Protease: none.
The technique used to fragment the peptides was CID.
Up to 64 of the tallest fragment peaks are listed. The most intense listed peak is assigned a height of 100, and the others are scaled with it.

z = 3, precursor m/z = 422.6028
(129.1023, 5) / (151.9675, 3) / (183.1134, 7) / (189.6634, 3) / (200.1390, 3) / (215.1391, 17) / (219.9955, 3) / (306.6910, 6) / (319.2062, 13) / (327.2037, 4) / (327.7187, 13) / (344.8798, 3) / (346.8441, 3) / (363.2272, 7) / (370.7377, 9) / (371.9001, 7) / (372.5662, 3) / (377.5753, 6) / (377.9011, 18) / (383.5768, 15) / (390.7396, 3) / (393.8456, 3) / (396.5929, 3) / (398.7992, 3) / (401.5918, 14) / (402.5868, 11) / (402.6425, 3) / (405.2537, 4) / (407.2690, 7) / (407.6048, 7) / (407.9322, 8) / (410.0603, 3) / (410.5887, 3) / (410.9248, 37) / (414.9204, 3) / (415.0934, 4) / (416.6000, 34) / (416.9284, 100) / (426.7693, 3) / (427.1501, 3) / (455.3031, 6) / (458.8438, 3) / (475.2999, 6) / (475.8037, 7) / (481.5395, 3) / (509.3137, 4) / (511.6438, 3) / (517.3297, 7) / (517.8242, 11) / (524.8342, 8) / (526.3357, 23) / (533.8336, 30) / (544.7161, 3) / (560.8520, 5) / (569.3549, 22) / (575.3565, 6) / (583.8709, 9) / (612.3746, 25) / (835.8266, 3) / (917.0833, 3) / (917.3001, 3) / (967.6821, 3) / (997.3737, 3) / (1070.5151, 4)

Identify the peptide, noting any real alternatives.
KAPTKKPKATPV
How sure: firm

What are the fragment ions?
183.1134 → b2-NH3
200.1390 → b2
215.1391 → y2
306.6910 → y6^2
319.2062 → b6-NH3^2
327.2037 → PTK internal
327.7187 → b6^2
370.7377 → y7^2
416.6000 → p-H2O^3
416.9284 → p-NH3^3
475.8037 → b9^2
509.3137 → b5-NH3
517.3297 → b10-H2O^2
517.8242 → b10-NH3^2
524.8342 → y10-H2O^2
526.3357 → b5
533.8336 → y10^2
569.3549 → y11^2
612.3746 → y6

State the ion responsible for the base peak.
The peak at m/z 416.9284 is assigned to p-NH3^3, which represents the whole peptide after loss of ammonia.